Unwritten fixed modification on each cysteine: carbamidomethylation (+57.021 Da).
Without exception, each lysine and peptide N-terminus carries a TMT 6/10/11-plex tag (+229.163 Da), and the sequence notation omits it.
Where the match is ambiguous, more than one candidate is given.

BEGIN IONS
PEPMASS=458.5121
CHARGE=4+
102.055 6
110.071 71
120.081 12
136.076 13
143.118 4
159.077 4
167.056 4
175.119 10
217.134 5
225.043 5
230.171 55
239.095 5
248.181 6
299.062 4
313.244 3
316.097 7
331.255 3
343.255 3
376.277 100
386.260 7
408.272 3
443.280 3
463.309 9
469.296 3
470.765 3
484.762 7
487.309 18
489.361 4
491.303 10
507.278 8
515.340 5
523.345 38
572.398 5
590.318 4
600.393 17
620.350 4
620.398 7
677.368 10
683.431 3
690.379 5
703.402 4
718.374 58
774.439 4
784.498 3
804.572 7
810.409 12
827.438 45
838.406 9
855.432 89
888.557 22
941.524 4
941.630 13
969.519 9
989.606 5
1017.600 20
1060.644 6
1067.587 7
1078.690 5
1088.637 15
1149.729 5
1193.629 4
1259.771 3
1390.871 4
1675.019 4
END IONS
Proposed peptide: YGGPNHIVGSPFK
Confidence in the match: 99%
Modified residues: only the fixed ones; Elemental formula: C80[13C]8H133N19[15N]2O21; Precursor mass error: -0.1 ppm; Explained intensity: 62%; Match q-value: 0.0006; Species: Homo sapiens
Annotation: imm H at 110.071, imm F at 120.081, imm Y at 136.076, intact tag at 230.171, y1 at 376.277, b7^2+ at 484.762, b3 at 507.278, y2 at 523.345, y3 at 620.398, a5 at 690.379, b5 at 718.374, a6 at 827.438, b6-17 at 838.406, b6 at 855.432, b8 at 1067.587, b10-18 at 1193.629

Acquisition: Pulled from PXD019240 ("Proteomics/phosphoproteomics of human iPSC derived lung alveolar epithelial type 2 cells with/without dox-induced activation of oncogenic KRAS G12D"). The sample was obtained from Homo sapiens. Recorded for this sample: strain: iPSC line with NKX2-1 GFP and SFTPC tdTomato reporters; material: iPSC-derived alveolar epithelial type 2 cells; genotype: doxycycline-inducible KRAS G12D in AAVS1; extract: whole proteome; tmt mix: doxycycline vs vehicle. Digestion of the proteins employed trypsin. What were the spectra measured on? Q Exactive HF-X. Charge deconvolution was applied to those fragments whose charge was readable.